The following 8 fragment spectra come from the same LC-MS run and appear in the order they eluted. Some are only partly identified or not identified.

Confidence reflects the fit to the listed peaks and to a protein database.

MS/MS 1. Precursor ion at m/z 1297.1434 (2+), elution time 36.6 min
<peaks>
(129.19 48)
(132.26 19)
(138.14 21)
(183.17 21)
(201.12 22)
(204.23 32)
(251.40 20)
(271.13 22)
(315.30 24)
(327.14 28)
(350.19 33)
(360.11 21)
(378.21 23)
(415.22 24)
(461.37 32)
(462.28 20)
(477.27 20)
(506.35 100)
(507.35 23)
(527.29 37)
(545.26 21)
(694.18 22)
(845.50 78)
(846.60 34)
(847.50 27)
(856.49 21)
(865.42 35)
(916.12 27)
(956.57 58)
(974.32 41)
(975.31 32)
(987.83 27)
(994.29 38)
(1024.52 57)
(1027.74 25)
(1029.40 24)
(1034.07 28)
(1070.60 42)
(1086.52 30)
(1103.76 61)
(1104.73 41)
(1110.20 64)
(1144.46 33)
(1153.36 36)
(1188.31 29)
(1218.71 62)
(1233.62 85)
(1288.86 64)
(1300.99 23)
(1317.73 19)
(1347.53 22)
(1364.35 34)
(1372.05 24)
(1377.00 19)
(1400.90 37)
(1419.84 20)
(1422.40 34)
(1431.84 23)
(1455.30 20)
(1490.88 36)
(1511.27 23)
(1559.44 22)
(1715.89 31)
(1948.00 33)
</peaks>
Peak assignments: 360.11 = y3 +GRK, 461.37 = y4 +T, 845.50 = y8, 1103.76 = y10 +EE, 1218.71 = y11 +D, 1317.73 = y12 +V, 1431.84 = y13 +N, 1715.89 = y17, 1024.52 = y21++, 1153.36 = y24++ +SGL, 545.26 = b6, 129.19 = y1-H2O, 527.29 = b6-H2O, 974.32 = y20++ or y9, 846.60 = y8 13C
Potential peptides:
* STVSGLTSGSGGLGNVDEEPTSVTGRK isolated at M+1 (90%)
Modifications: none
Bond coverage: 10 of 26
Species: Mus musculus

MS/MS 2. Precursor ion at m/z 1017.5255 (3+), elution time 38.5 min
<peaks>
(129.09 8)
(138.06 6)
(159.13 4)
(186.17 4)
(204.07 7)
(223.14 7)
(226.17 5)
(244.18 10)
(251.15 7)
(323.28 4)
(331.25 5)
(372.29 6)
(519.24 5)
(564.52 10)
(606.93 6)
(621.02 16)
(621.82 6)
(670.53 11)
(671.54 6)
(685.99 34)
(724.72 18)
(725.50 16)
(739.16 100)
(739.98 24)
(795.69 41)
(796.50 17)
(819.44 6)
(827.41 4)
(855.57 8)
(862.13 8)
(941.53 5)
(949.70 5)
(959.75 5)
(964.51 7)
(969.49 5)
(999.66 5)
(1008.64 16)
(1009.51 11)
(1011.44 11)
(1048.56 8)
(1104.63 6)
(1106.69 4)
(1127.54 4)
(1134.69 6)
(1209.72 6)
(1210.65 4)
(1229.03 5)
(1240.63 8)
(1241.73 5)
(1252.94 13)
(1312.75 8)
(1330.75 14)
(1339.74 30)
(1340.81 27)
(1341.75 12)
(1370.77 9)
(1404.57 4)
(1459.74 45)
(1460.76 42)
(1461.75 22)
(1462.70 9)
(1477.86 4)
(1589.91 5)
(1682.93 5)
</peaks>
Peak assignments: 244.18 = y2 +PK, 331.25 = y3 +S, 519.24 = y5 +ST, 1104.63 = y10, 1459.74 = y13 +PEE, 855.57 = y15++ +HI, 999.66 = b10, 1127.54 = b11 +Q, 564.52 = b11++, 1240.63 = b12 +L, 621.02 = b12++, 1339.74 = b13 +V, 670.53 = b13++, 739.16 = b14++ +H, 1589.91 = b15 +I, 795.69 = b15++, 129.09 = y1-H2O, 226.17 = y2-H2O, 159.13 = a2, 1241.73 = b12 13C, 1340.81 = b13 13C, 1460.76 = y13 13C
Potential peptides:
* VSIQSRPGSSQLVHIPEETQENISTSPK isolated at M+2 (90%)
Modifications: none
Bond coverage: 10 of 27
Species: Mus musculus

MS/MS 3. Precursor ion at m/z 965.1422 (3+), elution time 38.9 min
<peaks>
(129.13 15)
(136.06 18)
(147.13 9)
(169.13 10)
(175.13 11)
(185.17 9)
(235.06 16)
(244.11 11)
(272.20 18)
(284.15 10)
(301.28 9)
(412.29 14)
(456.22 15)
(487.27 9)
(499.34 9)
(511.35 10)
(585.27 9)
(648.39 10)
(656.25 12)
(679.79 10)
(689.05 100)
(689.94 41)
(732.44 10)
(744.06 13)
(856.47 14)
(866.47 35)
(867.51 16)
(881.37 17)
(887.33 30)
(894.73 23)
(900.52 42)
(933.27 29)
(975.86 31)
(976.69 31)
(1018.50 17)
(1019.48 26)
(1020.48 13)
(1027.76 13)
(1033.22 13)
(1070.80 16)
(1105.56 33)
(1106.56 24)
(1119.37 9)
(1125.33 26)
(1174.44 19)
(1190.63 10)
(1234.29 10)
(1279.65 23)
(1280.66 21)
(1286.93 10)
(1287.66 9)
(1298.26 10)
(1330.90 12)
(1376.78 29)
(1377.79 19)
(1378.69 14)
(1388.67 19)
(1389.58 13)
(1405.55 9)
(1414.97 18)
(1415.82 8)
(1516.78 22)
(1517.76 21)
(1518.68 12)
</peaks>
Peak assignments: 175.13 = y1 +R, 456.22 = y4 +GSH, 585.27 = y5 +E, 656.25 = y6 +A, 866.47 = y8 +PL, 1279.65 = y12, 1376.78 = y13 +P, 689.05 = y13++, 894.73 = y17++, 244.11 = b2 +RS, 648.39 = b6, 1018.50 = b10, 1105.56 = b11 +S, 1388.67 = b14 +PAD, 1516.78 = b15 +Q, 1119.37 = b22++, 744.06 = y14-H2O++, 487.27 = b4-NH3, 129.13 = a1, 867.51 = y8 13C, 1106.56 = b11 13C, 1280.66 = y12 13C, 1377.79 = y13 13C, 1389.58 = b14 13C, 1517.76 = b15 13C
Potential peptides:
* RSFLGSPAAMSPADQPPSTQPLAEGSHR isolated at M+1 (90%)
Modifications: none
Bond coverage: 12 of 27
Species: Mus musculus

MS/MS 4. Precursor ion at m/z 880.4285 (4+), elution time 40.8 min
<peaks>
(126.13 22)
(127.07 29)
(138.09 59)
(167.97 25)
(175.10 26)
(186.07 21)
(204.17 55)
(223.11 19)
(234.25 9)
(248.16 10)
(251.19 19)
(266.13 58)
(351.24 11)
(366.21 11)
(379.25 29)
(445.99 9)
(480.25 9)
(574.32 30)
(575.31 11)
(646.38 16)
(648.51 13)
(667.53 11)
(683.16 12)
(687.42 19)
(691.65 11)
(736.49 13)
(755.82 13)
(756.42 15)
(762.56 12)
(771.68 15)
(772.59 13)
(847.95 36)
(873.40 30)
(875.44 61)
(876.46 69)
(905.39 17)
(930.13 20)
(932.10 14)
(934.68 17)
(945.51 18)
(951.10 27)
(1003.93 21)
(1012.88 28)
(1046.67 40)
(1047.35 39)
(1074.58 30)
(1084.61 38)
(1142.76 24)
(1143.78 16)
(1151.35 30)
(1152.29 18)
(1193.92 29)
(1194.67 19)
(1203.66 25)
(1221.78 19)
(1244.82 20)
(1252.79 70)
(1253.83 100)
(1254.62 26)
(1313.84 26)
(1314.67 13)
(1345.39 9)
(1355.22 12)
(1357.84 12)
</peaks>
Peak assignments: 175.10 = y1 +R, 574.32 = y5, 687.42 = y6 +I, 1074.58 = y9 +NSW, 1203.66 = y10 +E, 930.13 = y16++, 1003.93 = y17++ +F, 1313.84 = y22++, 876.46 = y22+++, 905.39 = y23+++ +S, 951.10 = y24+++ +H, 1012.88 = y26+++ +SV, 1046.67 = y27+++ +T, 1084.61 = y28+++ +L, 266.13 = b3 +AGH, 379.25 = b4 +L, 480.25 = b5 +T, 445.99 = b9++, 755.82 = b14++, 1221.78 = b22++, 248.16 = b3-H2O, 351.24 = a4, 873.40 = y7 or y15++, 875.44 = precursor-H2O++++, 575.31 = y5 13C
Potential peptides:
* AGHLTSVHSPEEHKFINSFGHENSWIGLNDR isolated at M+3 (95%)
Modifications: none
Bond coverage: 13 of 30
Species: Mus musculus

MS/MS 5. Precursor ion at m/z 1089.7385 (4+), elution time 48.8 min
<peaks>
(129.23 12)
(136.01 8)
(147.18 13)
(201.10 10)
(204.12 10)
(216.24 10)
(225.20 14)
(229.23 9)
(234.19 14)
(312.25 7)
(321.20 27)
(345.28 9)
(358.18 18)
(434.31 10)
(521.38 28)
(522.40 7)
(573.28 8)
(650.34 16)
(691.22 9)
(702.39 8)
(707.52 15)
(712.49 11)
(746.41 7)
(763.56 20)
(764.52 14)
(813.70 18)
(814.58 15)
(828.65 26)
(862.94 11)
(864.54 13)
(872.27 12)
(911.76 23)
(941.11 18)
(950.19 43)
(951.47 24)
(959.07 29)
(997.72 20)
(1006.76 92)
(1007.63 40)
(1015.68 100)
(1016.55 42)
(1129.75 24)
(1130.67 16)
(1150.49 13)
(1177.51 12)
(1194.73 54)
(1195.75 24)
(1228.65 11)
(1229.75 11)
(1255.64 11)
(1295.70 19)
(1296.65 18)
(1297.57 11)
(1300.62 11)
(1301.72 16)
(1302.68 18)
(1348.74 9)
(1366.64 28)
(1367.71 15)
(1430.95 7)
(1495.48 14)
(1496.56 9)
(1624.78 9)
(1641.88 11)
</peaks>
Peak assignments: 147.18 = y1 +K, 234.19 = y2 +S, 321.20 = y3 +S, 434.31 = y4 +L, 521.38 = y5 +S, 650.34 = y6 +E, 763.56 = y7 +L, 864.54 = y8 +T, 951.47 = y9 +S, 1194.73 = y11 +EN, 1295.70 = y12 +T, 1366.64 = y13 +A, 1624.78 = y15 +EE, 225.20 = b2 +SH, 312.25 = b3 +S, 691.22 = b6 +TYD, 828.65 = b14++, 872.27 = b15++ +S, 959.07 = b17++ +SS, 1015.68 = b18++ +L, 1129.75 = b20++ +PM, 1301.72 = b23++ +ESQ, 1430.95 = b25++ +EE, 1495.48 = b26++ +E, 129.23 = y1-H2O, 216.24 = y2-H2O, 746.41 = y7-NH3, 950.19 = b17-H2O++, 1006.76 = b18-H2O++, 1228.65 = b22-H2O++, 1348.74 = y13-H2O or y36+++, 136.01 = immonium Y, 522.40 = y5 13C, 1195.75 = y11 13C, 1296.65 = y12 13C, 1367.71 = y13 13C
Potential peptides:
* SHSTYDHVRDQTVESSSLPMESQEEEATENSTLESLSSK isolated at M+1 (50%)
* SHSTYDHVR[+0.9840]DQTVESSSLPMESQEEEATENSTLESLSSK (15%)
* SHSTYDHVRDQ[+0.9840]TVESSSLPMESQEEEATENSTLESLSSK (10%)
* SHSTYDHVRDQTVESSSLPMESQEEEATEN[+0.9840]STLESLSSK (10%)
Species: Mus musculus

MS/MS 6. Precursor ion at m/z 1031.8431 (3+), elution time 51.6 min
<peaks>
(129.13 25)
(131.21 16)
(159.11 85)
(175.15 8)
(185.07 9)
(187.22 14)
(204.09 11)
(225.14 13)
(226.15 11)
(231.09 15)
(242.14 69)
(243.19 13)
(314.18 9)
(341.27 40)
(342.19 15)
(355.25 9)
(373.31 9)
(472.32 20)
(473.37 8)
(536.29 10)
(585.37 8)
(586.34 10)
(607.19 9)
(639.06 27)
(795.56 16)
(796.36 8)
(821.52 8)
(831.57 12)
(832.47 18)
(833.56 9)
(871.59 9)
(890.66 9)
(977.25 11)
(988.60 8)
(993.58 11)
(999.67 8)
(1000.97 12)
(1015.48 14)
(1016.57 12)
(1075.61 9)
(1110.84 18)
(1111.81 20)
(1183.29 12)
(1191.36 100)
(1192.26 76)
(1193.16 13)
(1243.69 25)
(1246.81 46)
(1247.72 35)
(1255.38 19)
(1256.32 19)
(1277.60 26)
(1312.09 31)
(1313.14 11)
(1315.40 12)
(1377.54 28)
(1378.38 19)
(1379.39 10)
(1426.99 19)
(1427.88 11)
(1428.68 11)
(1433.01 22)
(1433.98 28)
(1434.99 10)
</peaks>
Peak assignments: 536.29 = y6, 832.47 = y9 +PQA, 1243.69 = y13, 977.25 = y19++, 1191.36 = y23++, 1255.38 = y24++ +Q, 1312.09 = y25++ +I, 1377.54 = y26++ +M, 1426.99 = y27++ +V, 242.14 = b2 +LQ, 341.27 = b3 +V, 472.32 = b4 +M, 585.37 = b5 +I, 129.13 = y1-H2O, 225.14 = b2-NH3, 473.37 = b4 13C, 833.56 = y9 13C
Potential peptides:
* LQVMIQPSEDIVRPEN[+0.9840]GPEQPQAGSSASK (35%)

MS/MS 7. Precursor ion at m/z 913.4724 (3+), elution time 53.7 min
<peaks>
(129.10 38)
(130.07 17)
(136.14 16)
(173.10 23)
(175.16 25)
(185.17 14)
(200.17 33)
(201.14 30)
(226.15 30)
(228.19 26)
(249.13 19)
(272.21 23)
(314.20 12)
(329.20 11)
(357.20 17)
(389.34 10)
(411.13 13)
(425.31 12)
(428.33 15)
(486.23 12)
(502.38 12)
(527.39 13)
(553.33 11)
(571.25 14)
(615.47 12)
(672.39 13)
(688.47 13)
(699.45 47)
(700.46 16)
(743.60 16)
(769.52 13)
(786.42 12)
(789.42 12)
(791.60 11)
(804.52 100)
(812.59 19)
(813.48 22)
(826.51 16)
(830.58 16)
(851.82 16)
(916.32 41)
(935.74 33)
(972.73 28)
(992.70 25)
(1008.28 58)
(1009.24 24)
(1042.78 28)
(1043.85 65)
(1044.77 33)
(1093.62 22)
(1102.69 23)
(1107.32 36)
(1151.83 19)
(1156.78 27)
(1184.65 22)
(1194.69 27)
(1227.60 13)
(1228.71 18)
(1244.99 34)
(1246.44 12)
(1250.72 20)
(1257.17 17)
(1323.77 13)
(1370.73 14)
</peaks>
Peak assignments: 175.16 = y1 +R, 389.34 = y3 +LT, 502.38 = y4 +I, 830.58 = y7 +AKE, 615.47 = y11++, 851.82 = y15++, 916.32 = y16++ +E, 1008.28 = y18++ +AI, 1043.85 = y19++ +A, 1093.62 = y20++ +V, 1194.69 = y22++ +SD, 1244.99 = y23++ +T, 249.13 = b2 +FT, 812.59 = y7-H2O, 813.48 = y7-NH3
Potential peptides:
* FTTSDVAAIETDKEGVQN[+0.9840]AKEILTR isolated at M+1 (80%)
* FTTSDVAAIETDKEGVQ[+0.9840]NAKEILTR isolated at M+1 (10%)
Species: Mus musculus

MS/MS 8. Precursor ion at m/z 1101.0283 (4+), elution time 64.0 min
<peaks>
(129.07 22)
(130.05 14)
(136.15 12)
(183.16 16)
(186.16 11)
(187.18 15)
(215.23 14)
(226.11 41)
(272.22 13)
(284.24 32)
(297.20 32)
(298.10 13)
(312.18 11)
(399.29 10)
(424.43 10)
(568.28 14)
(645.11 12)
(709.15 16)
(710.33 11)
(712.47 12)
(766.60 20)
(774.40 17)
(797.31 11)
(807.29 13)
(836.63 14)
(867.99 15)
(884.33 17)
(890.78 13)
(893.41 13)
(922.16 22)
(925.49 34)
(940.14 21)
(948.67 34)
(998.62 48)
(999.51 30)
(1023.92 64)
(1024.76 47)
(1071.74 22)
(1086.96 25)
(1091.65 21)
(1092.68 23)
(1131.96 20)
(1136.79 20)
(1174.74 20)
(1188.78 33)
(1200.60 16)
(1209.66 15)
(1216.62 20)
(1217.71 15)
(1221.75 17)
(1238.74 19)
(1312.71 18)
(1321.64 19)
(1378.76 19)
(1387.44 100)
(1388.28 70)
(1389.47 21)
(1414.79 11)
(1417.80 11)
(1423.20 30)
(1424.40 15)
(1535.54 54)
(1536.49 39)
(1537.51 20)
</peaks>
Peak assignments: 284.24 = y2 +HK, 399.29 = y3 +D, 925.49 = y7, 568.28 = y9++ +PL, 709.15 = y12++ +PSP, 1238.74 = y21++, 1387.44 = y24++ +PEA, 1535.54 = y27++ +PQA, 1023.92 = y27+++, 1209.66 = y32+++, 1216.62 = b11, 129.07 = y1-H2O, 312.18 = b3-NH3, 424.43 = b4-H2O, 884.33 = b8-H2O, 998.62 = b9-H2O, 1312.71 = b12-NH3, 999.51 = b9-H2O 13C, 1217.71 = b11 13C
Potential peptides:
* QISIDESENAELPQAPEAENSTEQELEPSPPLRQLEDHK isolated at M+3 (30%)
* QISIDESENAELPQAPEAEN[+0.9840]STEQELEPSPPLRQLEDHK isolated at M+2 (25%)
* QISIDESENAELPQAPEAENSTEQELEPSPPLRQ[+0.9840]LEDHK isolated at M+2 (20%)
* QISIDESENAELPQAPEAENSTEQ[+0.9840]ELEPSPPLRQLEDHK isolated at M+2 (10%)
The 1 Da shift has two readings: isotope or deamidation.
Species: Mus musculus

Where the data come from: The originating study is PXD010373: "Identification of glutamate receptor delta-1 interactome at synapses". The sample comes from Mus musculus. Sample conditions: strain: Swiss; material: brain synaptic membrane fraction; time: postnatal day 15; extract: immunoprecipitation, on-bead tryptic digest. The proteins underwent trypsin digestion. How were the spectra acquired? On Orbitrap Fusion Lumos, using HCD. Low-resolution MS/MS; allow 0.5 m/z on fragment masses.